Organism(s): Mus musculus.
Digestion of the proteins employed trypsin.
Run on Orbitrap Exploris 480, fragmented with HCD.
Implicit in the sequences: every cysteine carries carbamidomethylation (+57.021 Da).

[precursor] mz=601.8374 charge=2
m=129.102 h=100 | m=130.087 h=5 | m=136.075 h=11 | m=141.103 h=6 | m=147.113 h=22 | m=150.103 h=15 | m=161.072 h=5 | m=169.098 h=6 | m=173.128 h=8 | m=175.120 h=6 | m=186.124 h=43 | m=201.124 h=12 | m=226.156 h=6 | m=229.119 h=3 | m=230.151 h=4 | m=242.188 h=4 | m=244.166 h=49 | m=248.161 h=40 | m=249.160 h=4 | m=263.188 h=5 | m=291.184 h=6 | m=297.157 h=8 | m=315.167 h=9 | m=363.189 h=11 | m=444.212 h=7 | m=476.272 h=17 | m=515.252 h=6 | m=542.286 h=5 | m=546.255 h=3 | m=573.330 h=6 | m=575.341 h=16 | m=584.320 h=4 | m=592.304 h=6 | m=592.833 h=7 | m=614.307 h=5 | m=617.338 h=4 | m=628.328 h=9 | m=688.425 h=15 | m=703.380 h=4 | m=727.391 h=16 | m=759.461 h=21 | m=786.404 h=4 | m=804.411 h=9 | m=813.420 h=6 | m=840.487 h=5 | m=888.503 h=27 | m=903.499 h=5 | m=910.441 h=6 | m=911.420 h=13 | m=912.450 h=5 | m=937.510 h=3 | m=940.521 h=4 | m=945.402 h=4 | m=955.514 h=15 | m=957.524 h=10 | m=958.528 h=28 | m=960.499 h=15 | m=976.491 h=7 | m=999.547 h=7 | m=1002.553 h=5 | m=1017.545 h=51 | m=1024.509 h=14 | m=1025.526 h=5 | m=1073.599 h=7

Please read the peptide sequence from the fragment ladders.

Converting the precursor at m/z 601.8374 (2+) to neutral mass gives 1201.660 Da.

The y-ion series, read from the C-terminus, with a start of 19.018 (water plus a proton):
y1 147.113: +128.095 = K
y2 248.161: +101.048 = T
y3 363.189: +115.028 = D
y4 476.272: +113.083 = L/I
y5 575.341: +99.069 = V
y6 688.425: +113.084 = L/I
y7 759.461: +71.036 = A
y8 888.503: +129.042 = E
y9 1017.545: +129.042 = E
The whole peptide (MH+) lies 185.12 above the last y ion, matching a gap, perhaps G + K

The b ladder begins at 1.007 (a proton) and is read from the N-terminus:
b2 186.124: +185.117 = a gap, perhaps G + K
b3 315.167: +129.043 = E
b4 444.212: +129.045 = E
b5 515.252: +71.040 = A
b6 628.328: +113.076 = L/I
b7 727.391: +99.063 = V
b8 840.487: +113.096 = L/I
b9 955.514: +115.027 = D
Whole peptide (MH+, less water) minus the last b ion: 229.14 = a gap, perhaps K + T

The steps fix (185.117 Da)EEALVLDTK, where a mass stands for residues that they leave open. Leu and Ile weigh the same, so both are written L.

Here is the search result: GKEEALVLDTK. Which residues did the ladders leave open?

- GK: calculated 185.116, observed 185.117
Calculated mass 1201.655 Da; observed 1201.660 Da.

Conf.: very strong
Ion assignments: y1-H2O 129.102, y1-NH3 130.087, y1 147.113, b2-NH3 169.098, b2 186.124, internal LD-CO 201.124, internal LD 229.119, y2-H2O 230.151, y2 248.161, b3-H2O 297.157, b3 315.167, y3 363.189, b4 444.212, y4 476.272, b5 515.252, y10^2 573.330, y5 575.341, prec-H2O^2 592.833, b6 628.328, y6 688.425, b7 727.391, y7 759.461, b8 840.487, y8 888.503, b9-H2O 937.510, b9 955.514, y9-H2O 999.547, y9 1017.545